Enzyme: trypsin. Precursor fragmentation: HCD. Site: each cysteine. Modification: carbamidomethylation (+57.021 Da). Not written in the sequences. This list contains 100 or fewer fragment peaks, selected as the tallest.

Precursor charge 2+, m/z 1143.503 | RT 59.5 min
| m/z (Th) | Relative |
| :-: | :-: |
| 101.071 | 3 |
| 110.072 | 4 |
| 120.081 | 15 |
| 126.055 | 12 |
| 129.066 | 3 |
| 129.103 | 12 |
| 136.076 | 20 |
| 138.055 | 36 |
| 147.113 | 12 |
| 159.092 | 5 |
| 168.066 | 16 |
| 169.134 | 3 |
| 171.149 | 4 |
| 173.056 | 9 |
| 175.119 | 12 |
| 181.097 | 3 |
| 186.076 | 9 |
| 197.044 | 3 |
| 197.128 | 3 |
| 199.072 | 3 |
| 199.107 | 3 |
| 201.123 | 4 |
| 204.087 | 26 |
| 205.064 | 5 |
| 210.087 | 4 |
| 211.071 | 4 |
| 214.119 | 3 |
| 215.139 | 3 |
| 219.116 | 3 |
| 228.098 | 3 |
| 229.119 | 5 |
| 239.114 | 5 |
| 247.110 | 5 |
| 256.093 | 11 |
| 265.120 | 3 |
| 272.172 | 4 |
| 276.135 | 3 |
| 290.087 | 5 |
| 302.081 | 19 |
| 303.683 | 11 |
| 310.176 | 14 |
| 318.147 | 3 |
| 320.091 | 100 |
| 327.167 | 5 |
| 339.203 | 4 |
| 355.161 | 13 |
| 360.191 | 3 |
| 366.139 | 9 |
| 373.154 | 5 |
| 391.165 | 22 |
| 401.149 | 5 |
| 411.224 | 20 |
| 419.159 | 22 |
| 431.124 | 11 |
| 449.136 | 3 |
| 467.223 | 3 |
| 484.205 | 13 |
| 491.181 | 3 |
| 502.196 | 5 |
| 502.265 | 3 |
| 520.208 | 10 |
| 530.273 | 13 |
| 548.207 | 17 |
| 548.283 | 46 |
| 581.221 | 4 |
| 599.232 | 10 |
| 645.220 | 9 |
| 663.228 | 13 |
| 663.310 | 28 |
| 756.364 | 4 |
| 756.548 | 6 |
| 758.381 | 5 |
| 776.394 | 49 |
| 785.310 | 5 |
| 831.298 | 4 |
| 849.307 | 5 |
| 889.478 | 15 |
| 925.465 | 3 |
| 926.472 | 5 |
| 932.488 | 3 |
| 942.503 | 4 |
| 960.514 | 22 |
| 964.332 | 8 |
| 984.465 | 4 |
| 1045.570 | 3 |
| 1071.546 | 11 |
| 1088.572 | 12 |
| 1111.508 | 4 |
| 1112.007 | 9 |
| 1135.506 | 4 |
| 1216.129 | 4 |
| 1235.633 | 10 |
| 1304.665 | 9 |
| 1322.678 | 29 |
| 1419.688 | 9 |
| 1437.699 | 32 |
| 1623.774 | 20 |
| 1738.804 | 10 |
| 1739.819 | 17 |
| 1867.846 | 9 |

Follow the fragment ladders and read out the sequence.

The neutral mass calculated from the precursor m/z 1143.503 and charge 2+ is 2284.991 Da.

From the C-terminus, the y series, with water plus one proton (19.018) as its origin:
y1 147.113: +128.095 = K
y2 310.176: +163.063 = Y
y3 411.224: +101.048 = T
y4 548.283: +137.059 = H
y5 663.310: +115.027 = D
y6 776.394: +113.084 = L/I
y7 889.478: +113.084 = L/I
y8 960.514: +71.036 = A
y9 1088.572: +128.058 = Q
y10 1235.633: +147.061 = F
y11 1322.678: +87.045 = S
y12 1437.699: +115.021 = D
y13 1623.774: +186.075 = W
y14 1738.804: +115.030 = D
y15 1867.846: +129.042 = E
From the last y ion to the whole peptide (MH+): 418.15 = a stretch of undetermined residues

We read the b series from the N-terminus, starting from a proton (1.007):
b2 173.056: +172.049 = maybe D + G; order not shown
b3 320.091: +147.035 = M(+15.99)
b4 419.159: +99.068 = V
b5 548.207: +129.048 = E
b6 663.228: +115.021 = D
b7 849.307: +186.079 = W
b8 964.332: +115.025 = D

So far the sequence reads [172.049 Da]M(ox)VEDWDSFQALLDHTYK, with masses in place of the unread parts. Leu and Ile weigh the same, so both are written L.

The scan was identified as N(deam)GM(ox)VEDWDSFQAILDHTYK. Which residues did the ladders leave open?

N(deam)G accounts for the 172.049 gap (calc. 172.048).
Calculated mass 2284.995 Da; observed 2284.991 Da.

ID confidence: confident
Explained peaks:
147.113 y(1)+
310.176 y(2)+
411.224 y(3)+
548.283 y(4)+
663.310 y(5)+
776.394 y(6)+
889.478 y(7)+
960.514 y(8)+
1088.572 y(9)+
1235.633 y(10)+
1322.678 y(11)+
1437.699 y(12)+
1623.774 y(13)+
1738.804 y(14)+
1867.846 y(15)+
173.056 b(2)+
320.091 b(3)+
419.159 b(4)+
548.207 b(5)+
663.228 b(6)+
849.307 b(7)+
964.332 b(8)+
129.103 y(1)-H2O+
530.273 y(4)-H2O+
758.381 y(6)-H2O+
942.503 y(8)-H2O+
1071.546 y(9)-NH3+
1304.665 y(11)-H2O+
1419.688 y(12)-H2O+
256.093 b(3)-CH4SO+
302.081 b(3)-H2O+
355.161 b(4)-CH4SO+
401.149 b(4)-H2O+
484.205 b(5)-CH4SO+
599.232 b(6)-CH4SO+
645.220 b(6)-H2O+
785.310 b(7)-CH4SO+
831.298 b(7)-H2O+
391.165 a(4)+
520.208 a(5)+
1111.508 prec-CH4SO++
201.123 int(VE-CO)
205.064 int(GM(ox))
219.116 int(M(ox)V-CO)
229.119 int(VE)
239.114 int(HT)
247.110 int(M(ox)V)
265.120 int(TY)
276.135 int(FQ)
467.223 int(LDHT)
491.181 int(M(ox)VED)
101.071 Q immonium
110.072 H immonium
120.081 F immonium
136.076 Y immonium
159.092 W immonium
1112.007 prec-CH4SO++ M+1
1739.819 y(14)+ M+1